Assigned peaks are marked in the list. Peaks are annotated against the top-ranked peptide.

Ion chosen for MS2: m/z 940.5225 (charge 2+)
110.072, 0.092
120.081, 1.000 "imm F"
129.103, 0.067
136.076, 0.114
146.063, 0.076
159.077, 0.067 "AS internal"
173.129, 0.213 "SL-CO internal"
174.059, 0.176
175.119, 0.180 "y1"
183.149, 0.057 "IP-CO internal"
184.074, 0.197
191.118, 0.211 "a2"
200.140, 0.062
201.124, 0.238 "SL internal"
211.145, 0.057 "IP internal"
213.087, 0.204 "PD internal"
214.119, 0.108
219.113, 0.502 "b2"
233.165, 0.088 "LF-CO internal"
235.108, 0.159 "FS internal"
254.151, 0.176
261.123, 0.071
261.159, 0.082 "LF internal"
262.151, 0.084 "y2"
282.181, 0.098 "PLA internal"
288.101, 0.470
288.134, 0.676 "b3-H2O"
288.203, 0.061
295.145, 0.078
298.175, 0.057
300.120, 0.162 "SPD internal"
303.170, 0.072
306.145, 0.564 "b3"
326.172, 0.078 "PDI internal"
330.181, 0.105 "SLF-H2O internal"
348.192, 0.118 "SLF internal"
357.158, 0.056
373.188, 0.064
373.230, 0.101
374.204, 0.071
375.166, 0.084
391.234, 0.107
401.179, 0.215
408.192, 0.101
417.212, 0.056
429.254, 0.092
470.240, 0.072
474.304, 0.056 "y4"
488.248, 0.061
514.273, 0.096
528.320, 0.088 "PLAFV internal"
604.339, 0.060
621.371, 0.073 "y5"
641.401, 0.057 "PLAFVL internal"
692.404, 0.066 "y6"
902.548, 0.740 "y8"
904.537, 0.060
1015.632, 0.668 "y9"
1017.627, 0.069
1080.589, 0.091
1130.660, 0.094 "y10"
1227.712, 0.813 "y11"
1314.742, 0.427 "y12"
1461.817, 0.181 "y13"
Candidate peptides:
  FASLFSPDIPLAFVLSR [99%]
Modifications: none
Explained intensity: 71%
Backbone bonds with an ion: 13 of 16
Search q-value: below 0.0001
Taxon: Neurospora crassa
Neutral mass: 1879.030 Da

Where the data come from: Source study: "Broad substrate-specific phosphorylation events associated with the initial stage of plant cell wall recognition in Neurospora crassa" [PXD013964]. This sample is of Neurospora crassa origin. Sample conditions: strain: FGSC 2489; genotype: wild type; medium: Vogel's salts, pre-grown on 2% sucrose; treatment: D-galacturonic acid + L-rhamnose; dose: 1 mM each; time: 2 minute. Peptides were produced with trypsin as the protease. The data come from Q Exactive.